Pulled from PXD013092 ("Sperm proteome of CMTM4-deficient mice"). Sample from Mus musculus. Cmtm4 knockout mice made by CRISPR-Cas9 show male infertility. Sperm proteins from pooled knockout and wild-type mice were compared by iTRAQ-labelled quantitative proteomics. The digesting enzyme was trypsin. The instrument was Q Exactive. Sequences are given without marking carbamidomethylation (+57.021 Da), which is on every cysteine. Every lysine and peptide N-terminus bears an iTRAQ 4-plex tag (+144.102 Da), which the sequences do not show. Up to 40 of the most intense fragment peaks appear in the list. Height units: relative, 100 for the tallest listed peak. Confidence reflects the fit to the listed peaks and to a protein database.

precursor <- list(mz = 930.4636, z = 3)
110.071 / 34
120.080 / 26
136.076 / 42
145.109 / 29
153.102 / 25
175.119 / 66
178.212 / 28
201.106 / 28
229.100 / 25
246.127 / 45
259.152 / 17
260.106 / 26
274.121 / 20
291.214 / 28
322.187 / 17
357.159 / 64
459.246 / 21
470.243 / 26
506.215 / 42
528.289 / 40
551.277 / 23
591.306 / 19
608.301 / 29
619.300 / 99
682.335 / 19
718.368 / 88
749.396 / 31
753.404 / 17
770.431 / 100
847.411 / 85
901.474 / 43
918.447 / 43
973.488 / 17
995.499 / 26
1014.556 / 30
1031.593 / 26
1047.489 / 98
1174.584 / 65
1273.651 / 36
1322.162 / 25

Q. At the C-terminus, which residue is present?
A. The residue is arginine (R).

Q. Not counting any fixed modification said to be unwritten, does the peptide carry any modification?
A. No.

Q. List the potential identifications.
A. NSCLVEAEPMQLVCLMPTIHFR [very high]

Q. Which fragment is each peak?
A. Imm-H at 110.071, Imm-F at 120.080, tag ion at 145.109, y(1) at 175.119, internal PM-CO at 201.106, internal PM at 229.100, internal CL-CO at 246.127, b(1) at 259.152, internal MQ at 260.106, internal CL at 274.121, y(2) at 322.187, internal PMQ at 357.159, y(3) at 459.246, internal PMQL at 470.243, b(3) at 506.215, a(4) at 591.306, b(4) at 619.300, b(5) at 718.368, y(12)-NH3^2 at 749.396, y(6)-NH3 at 753.404, y(6) at 770.431, b(6) at 847.411, y(7) at 901.474, b(7) at 918.447, y(8) at 1014.556, b(8) at 1047.489, y(9) at 1174.584, y(10) at 1273.651

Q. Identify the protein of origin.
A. Dynein axonemal heavy chain 2 (Dnah2, P0C6F1), residues 4374 to 4395.

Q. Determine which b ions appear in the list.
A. b1, b3, b4, b5, b6, b7 and b8.